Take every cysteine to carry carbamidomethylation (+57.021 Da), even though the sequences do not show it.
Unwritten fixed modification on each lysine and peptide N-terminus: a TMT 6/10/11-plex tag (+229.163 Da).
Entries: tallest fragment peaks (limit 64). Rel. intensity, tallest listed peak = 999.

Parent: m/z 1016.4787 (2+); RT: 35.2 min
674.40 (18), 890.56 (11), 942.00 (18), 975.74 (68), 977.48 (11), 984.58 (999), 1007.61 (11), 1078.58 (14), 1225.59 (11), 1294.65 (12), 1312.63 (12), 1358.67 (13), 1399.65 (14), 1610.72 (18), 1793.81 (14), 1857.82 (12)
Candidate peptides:
1. QM(+15.99)QSSFTSSEQELER, probable
Mods: oxidation on M2 | Chemical formula: C80[13C]4H135N22[15N]O33S | Calculated monoisotopic mass: 2030.9418 Da | Precursor error: +0.5 ppm | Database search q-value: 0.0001 | Source protein: Kinectin (KTN1, Q86UP2) | Location: 1177-1191 | Protein's organism: Homo sapiens
Peaks accounted for:
674.40 18 y5
890.56 11 ?
942.00 18 ?
975.74 68 ?
977.48 11 ?
984.58 999 ?
1007.61 11 ?
1078.58 14 ?
1225.59 11 ?
1294.65 12 y11-18
1312.63 12 ?
1358.67 13 b10
1399.65 14 ?
1610.72 18 ?
1793.81 14 ?
1857.82 12 b14

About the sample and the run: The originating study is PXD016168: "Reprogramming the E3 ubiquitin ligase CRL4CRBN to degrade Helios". The sample derives from Homo sapiens. Digestion protease: trypsin. Acquisition: CID on Orbitrap Fusion Lumos. The fragment scans are low resolution (about ±0.5 m/z).